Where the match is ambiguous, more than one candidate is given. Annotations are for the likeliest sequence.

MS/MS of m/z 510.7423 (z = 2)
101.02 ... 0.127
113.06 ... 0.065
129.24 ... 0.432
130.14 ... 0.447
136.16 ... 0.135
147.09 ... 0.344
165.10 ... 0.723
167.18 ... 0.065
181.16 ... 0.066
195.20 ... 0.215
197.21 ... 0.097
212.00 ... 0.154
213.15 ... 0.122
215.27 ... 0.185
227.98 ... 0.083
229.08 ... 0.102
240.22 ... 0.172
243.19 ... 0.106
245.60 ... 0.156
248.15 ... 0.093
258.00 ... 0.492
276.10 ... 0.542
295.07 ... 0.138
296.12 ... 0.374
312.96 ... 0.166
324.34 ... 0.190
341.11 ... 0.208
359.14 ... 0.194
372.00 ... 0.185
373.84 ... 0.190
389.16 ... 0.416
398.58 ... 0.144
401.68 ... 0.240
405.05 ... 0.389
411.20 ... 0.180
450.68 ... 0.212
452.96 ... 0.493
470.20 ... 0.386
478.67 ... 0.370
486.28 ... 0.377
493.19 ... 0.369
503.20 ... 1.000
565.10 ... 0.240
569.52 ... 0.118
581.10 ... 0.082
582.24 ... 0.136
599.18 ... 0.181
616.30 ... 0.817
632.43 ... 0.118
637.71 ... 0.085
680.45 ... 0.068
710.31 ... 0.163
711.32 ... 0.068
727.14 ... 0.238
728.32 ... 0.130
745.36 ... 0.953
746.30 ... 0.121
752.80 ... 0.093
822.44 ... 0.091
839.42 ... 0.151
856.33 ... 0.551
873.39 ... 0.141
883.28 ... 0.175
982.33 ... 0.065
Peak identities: 147.09 (y1+) | 248.15 (a2+) | 258.00 (b2-H2O+) | 276.10 (b2+) | 389.16 (y3+) | 405.05 (b3+) | 503.20 (y4+) | 616.30 (y5+) | 745.36 (y6+) | 856.33 (b7-H2O+) | 873.39 (y7+)
Peptide matches: {"M(+15.99)QEINNQK": 0.99}
Modifications: oxidation on M1
Monoisotopic mass: 1019.4706 Da
Share of listed intensity explained: 36%
Bond coverage: 6 of 7
Stretches of unproven order: N6-Q7

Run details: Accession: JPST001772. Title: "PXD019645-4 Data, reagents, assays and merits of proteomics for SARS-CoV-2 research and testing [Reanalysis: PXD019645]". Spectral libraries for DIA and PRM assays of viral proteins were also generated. The peptides result from digestion with trypsin. Source instrument: Orbitrap Fusion Lumos. Low-resolution MS/MS; allow 0.5 m/z on fragment masses.